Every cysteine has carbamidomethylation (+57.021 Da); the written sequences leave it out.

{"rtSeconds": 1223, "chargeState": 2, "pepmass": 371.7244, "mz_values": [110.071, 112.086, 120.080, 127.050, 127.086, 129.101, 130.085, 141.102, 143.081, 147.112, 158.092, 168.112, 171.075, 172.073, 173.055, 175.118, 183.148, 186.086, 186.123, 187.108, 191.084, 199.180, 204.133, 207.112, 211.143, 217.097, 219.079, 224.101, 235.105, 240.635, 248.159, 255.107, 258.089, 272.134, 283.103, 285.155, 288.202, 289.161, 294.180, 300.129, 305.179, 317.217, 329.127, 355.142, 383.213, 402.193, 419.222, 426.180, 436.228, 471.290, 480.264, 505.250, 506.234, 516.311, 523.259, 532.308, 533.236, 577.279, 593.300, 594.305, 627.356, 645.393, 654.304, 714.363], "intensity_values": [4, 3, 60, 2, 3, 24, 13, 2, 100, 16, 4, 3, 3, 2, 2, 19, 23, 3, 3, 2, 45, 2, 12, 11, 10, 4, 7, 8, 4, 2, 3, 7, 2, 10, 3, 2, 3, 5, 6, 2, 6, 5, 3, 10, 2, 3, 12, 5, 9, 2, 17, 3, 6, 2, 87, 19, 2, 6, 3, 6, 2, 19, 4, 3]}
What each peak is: 129.10 = y1-H2O; 183.15 = a2; 645.39 = y6; 532.31 = y5; 147.11 = y1; 130.09 = y1-NH3; 419.22 = y4; 211.14 = b2; 305.18 = y3; 248.16 = y2; 402.19 = y4-NH3
Assignment: PLINGTK 99%
Formula: C33H59N9O10 | Bonds covered: 6 of 6 | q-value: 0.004 | Measured neutral mass: 741.434 Da | Cleavage: one end was not made by the enzyme | Order not shown by the fragments: none

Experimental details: Enzyme: trypsin. Data were collected with HCD fragmentation on Orbitrap Exploris 480.